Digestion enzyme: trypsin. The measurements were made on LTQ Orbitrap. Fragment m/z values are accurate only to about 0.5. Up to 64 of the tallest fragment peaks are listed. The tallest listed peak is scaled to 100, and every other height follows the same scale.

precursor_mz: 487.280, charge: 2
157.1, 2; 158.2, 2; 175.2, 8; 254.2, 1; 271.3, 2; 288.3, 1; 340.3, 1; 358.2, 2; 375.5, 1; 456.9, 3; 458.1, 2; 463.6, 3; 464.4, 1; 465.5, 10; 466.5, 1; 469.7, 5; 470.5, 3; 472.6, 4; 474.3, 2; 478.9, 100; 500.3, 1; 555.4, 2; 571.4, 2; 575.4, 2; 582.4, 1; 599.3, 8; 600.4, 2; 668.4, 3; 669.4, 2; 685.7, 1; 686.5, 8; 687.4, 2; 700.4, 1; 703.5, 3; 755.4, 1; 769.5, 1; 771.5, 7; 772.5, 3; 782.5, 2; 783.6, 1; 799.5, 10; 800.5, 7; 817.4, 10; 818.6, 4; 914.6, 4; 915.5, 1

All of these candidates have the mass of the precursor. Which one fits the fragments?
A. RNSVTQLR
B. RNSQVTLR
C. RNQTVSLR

Candidate C, RNQTVSLR. The b and y ion matches total 9 for A, 8 for B and 12 for C.

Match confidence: almost certain, 99%
Peak labels: {"y1-NH3": 158.2, "y1": 175.2, "y2": 288.3, "y3-NH3": 358.2, "b4": 500.3, "a5": 571.4, "b5": 599.3, "b5 isotope": 600.4, "b6-H2O": 668.4, "y6": 703.5, "a7": 771.5, "b7": 799.5, "y7": 817.4, "y7 isotope": 818.6}